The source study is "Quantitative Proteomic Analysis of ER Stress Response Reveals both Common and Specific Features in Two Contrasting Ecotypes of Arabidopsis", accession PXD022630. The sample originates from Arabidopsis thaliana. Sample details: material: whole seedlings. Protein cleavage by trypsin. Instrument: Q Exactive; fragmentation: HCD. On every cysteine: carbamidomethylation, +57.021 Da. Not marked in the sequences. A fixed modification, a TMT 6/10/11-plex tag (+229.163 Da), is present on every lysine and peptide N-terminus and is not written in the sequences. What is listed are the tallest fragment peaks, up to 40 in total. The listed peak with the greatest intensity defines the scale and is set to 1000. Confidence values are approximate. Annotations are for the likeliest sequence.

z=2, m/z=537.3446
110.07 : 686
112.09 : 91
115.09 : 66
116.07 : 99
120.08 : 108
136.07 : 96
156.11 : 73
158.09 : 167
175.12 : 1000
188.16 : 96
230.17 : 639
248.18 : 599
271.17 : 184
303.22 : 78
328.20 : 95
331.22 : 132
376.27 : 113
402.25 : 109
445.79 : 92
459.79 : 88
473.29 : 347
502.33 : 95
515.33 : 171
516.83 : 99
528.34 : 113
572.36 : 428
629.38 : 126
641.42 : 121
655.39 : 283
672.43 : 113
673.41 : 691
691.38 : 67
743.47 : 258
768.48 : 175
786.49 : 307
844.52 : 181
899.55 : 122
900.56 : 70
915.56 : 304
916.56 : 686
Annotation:
- 175.12: y1 +R
- 502.33: y4 +TLL
- 672.43: y6 +AV
- 743.47: y7 +A
- 331.22: b1 +T
- 402.25: b2 +A
- 473.29: b3 +A
- 572.36: b4 +V
- 673.41: b5 +T
- 786.49: b6 +L
- 158.09: y1-NH3
- 271.17: y2-NH3
- 655.39: b5-H2O
- 768.48: b6-H2O
- 303.22: a1
- 528.34: prec-H2O(2+)
- 112.09: imm. R-NH3
- 230.17: intact tag
Plausible peptides:
* TAAVTLLR: high, 99%
Mods: only the fixed ones | Elemental formula: C45[13C]4H89N12[15N]O13 | Error: -5.7 ppm | Explained intensity: 56% | Cleavages seen: 7 of 7 | Precursor neutral mass: 1072.675 Da